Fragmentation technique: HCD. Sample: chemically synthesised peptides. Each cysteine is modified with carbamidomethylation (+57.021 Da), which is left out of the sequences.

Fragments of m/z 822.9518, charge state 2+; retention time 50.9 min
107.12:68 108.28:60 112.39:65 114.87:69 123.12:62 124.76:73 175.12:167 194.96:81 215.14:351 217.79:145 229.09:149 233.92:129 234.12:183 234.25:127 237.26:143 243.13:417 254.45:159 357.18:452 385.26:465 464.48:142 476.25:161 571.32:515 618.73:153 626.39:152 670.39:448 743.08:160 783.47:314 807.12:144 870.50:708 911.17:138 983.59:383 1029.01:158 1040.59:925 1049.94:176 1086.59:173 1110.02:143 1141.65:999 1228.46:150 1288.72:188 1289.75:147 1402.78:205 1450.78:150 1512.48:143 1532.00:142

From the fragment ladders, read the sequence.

Since the precursor at m/z 822.9518 has charge 2+, its neutral mass is 1643.889 Da.

y series | from C-terminus | start H2O + H+ (19.018):
y1 175.12: +156.10 = R
y3 385.26: +210.14 = a gap consistent with L/I + P
y 571.32: +186.06 = a gap consistent with W, or A + D, or E + G
y 670.39: +99.07 = V
y 783.47: +113.08 = L/I
y 870.50: +87.03 = S
y 983.59: +113.09 = L/I
y 1040.59: +57.00 = G
y 1141.65: +101.06 = T
y 1288.72: +147.07 = F
y 1402.78: +114.06 = N
From the last y ion up to MH+: 242.12 = a gap consistent with E + L/I, or N + Q

b series read N-terminus first; origin at a proton (1.007):
b2 243.13: +242.12 = a gap consistent with E + L/I, or K + N
b3 357.18: +114.05 = N

Result: [gap 242.12]NFTGLSLV[gap 186.06][gap 210.14]R, incomplete where a mass is shown. Any L could be I.

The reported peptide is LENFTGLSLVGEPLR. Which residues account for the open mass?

The gap of 242.12 is LE, calculated 242.127.
The gap of 186.06 is GE, calculated 186.064.
The gap of 210.14 is PL, calculated 210.137.
The whole peptide comes to 1643.888 Da, against 1643.889 measured.

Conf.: 99%
Peaks accounted for: 175.12 [y1]; 215.14 [a2]; 243.13 [b2]; 357.18 [b3]; 385.26 [y3]; 571.32 [y5]; 670.39 [y6]; 783.47 [y7]; 870.50 [y8]; 983.59 [y9]; 1040.59 [y10]; 1141.65 [y11]; 1288.72 [y12]; 1402.78 [y13]